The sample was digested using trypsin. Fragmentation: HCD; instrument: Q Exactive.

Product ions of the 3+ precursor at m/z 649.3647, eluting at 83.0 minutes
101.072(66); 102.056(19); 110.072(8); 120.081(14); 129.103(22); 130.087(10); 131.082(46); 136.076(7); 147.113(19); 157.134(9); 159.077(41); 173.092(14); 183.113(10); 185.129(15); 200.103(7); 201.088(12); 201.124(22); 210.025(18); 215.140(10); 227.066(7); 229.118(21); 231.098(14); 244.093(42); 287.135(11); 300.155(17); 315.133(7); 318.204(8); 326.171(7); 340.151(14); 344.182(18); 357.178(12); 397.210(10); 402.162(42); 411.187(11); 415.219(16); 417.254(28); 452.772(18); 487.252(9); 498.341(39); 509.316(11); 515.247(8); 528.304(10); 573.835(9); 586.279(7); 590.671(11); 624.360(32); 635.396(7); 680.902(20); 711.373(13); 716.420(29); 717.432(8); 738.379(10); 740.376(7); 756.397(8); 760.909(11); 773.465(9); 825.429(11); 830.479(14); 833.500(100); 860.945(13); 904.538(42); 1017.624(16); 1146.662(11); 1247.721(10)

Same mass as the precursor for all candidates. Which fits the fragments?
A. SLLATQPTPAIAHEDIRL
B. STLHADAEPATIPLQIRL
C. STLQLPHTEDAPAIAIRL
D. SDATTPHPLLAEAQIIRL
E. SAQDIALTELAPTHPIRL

Candidate E. Matched b and y ion counts: 1 for A, 0 for B, 0 for C, 0 for D and 21 for E.

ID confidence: 99%
Interpreted peaks: 101.07 immonium Q, 102.06 immonium E, 110.07 immonium H, 131.08 a2, 157.13 int IA-CO, 159.08 b2, 185.13 int IA, 200.10 int AQ, 201.12 int DI-CO, 215.14 int LT, 229.12 int DI, 231.10 int TE, 244.09 int QD, 287.14 b3, 300.16 int DIA, 315.13 int AQD, 318.20 y5²⁺, 326.17 int LTE-H2O, 344.18 int LTE, 357.18 int QDI, 402.16 b4, 415.22 int ALTE, 417.25 y7²⁺, 452.77 y8²⁺, 487.25 a5, 498.34 y4, 509.32 y9²⁺, 515.25 b5, 573.84 y10²⁺, 586.28 b6, 624.36 y11²⁺, 635.40 y5, 680.90 y12²⁺, 716.42 y13²⁺, 830.48 y15²⁺, 833.50 y7, 904.54 y8, 1017.62 y9, 1146.66 y10, 1247.72 y11